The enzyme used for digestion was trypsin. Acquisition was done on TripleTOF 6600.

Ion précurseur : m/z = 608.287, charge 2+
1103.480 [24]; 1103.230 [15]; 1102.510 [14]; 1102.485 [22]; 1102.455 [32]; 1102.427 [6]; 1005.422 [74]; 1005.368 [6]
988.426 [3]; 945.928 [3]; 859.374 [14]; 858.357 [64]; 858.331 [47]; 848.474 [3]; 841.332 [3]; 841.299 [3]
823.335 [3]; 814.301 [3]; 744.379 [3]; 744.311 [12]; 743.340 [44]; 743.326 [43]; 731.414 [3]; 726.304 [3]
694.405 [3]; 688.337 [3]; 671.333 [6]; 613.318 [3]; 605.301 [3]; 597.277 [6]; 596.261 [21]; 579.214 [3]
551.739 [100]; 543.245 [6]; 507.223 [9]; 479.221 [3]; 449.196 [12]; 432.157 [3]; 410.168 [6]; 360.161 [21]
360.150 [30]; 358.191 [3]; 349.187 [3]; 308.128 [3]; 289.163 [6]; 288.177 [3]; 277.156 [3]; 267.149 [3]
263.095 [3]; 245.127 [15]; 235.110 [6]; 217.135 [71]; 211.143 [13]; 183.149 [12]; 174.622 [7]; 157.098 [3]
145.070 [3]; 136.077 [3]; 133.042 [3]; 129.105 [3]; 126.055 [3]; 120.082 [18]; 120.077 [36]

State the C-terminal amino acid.
That is arginine (R).

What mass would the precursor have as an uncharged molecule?
1214.559 Da, found by subtracting 1.00728 from the m/z and multiplying the difference by 2.

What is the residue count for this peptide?
Its length is 9 residues.

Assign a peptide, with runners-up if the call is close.
IPFDFFC(cam)NR
Confidence: 99%

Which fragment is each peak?
immonium F = 120.082, immonium C(cam) = 133.042, a2 = 183.149, b2 = 211.143, int PF-CO = 217.135, int PF = 245.127, y2 = 289.163, int PFD = 360.150, int FDF = 410.168, y3-NH3 = 432.157, y3 = 449.196, int PFDF = 507.223, y8-NH3^2+ = 543.245, y8^2+ = 551.739, y4 = 596.261, y5-NH3 = 726.304, y5 = 743.326, y6-NH3 = 841.332, y6 = 858.357, y6 M+1 = 859.374, y7-NH3 = 988.426, y7 = 1005.422, y8 = 1102.485, y8 M+1 = 1103.480

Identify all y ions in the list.
y2, y3, y4, y5, y6, y7 and y8.

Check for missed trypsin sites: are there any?
None were missed.

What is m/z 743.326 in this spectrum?
The ion observed at m/z 743.326 is y5. It represents the last 5 residues (FFCNR), charge 1+.

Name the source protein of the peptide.
GDSL esterase/lipase (VitviT2T_020796, A0ABY9D514), residues 367 to 375 (shared; other genes: 2).